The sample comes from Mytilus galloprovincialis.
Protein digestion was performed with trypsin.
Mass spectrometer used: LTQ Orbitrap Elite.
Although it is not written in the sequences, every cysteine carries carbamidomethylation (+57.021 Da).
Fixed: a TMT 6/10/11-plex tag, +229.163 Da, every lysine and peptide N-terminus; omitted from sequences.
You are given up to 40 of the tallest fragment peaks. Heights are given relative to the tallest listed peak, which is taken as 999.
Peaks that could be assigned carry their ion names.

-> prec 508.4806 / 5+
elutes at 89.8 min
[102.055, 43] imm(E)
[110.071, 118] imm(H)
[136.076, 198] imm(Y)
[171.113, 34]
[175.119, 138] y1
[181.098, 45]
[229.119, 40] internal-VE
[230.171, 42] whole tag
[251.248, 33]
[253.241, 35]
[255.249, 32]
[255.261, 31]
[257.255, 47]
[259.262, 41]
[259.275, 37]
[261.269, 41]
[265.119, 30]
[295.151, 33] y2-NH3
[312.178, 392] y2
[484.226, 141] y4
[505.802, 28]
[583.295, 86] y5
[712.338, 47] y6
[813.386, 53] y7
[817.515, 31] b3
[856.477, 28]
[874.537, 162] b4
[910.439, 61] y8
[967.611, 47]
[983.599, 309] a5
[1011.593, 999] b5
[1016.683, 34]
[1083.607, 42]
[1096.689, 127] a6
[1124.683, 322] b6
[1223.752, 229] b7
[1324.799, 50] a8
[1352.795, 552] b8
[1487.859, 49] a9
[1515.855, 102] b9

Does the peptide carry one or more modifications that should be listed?
No modifications to list.

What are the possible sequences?
TKEGHIVEYIPTEVGDHR (prob. 0.99)

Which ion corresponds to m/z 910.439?
The signal at m/z 910.439 corresponds to y8, namely the last 8 residues (PTEVGDHR), charge 1+.